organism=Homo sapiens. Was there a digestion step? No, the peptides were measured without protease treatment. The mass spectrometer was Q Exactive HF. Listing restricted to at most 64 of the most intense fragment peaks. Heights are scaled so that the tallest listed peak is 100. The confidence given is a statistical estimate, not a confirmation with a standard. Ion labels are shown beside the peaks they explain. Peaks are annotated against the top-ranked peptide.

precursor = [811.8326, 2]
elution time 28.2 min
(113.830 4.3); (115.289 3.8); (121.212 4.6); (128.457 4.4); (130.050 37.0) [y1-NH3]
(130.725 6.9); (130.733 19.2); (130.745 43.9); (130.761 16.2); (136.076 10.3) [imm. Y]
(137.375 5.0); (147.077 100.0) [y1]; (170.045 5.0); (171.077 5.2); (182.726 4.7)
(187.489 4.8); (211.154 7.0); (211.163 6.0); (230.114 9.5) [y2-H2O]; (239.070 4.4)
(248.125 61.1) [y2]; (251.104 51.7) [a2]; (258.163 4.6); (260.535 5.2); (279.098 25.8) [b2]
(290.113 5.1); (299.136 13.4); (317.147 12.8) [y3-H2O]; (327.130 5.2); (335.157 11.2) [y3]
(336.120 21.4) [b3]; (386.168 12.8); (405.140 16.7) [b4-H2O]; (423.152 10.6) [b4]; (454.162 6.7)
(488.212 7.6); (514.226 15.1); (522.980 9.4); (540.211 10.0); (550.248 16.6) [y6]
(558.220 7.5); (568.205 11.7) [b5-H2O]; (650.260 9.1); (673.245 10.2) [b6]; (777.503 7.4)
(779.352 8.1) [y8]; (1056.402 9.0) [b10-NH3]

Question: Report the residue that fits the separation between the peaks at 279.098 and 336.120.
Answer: The gap comes to 57.022. The residue that fits is glycine (G), residue mass 57.021.

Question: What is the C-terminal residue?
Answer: Glutamine (Q)

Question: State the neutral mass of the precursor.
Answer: Mass (neutral) 1621.651 Da, computed as (m/z − 1.00728) × 2.

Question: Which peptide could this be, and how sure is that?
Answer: DYGSYSGNTQGGTSTQ (0.99)